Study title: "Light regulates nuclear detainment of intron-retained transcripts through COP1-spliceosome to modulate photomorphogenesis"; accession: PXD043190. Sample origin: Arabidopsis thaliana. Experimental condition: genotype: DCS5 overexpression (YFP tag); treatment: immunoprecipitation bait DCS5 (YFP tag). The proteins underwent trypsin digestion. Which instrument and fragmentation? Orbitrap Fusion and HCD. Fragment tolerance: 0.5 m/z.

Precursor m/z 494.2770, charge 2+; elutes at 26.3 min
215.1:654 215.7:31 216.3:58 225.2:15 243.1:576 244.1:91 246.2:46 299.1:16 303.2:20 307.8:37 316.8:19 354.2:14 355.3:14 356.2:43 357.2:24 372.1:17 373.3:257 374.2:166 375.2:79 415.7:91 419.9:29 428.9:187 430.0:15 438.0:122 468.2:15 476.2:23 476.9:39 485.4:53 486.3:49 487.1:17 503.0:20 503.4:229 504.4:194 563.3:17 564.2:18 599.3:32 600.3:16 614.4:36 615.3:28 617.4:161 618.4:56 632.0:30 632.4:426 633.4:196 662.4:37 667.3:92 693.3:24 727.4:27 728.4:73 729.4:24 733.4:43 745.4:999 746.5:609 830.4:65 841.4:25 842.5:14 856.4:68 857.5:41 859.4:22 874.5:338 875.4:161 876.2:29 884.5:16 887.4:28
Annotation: 303.2: y2 +RK; 374.2: y3 +A; 503.4: y4 +E; 632.4: y5 +E; 745.4: y6 +L; 373.3: y6++; 874.5: y7 +E; 438.0: y7++; 243.1: b2 +LE; 841.4: b7; 727.4: y6-H2O; 728.4: y6-NH3; 856.4: y7-H2O; 428.9: y7-H2O++; 225.2: b2-H2O; 667.3: b6-H2O; 215.1: a2; 633.4: y5 iso1; 729.4: y6-NH3 iso1; 746.5: y6 iso1; 842.5: b7 iso1; 875.4: y7 iso1
Sequences that fit: {"LELEEARK": 0.50, "IELEEARK": 0.50}
Measured neutral mass: 986.539 Da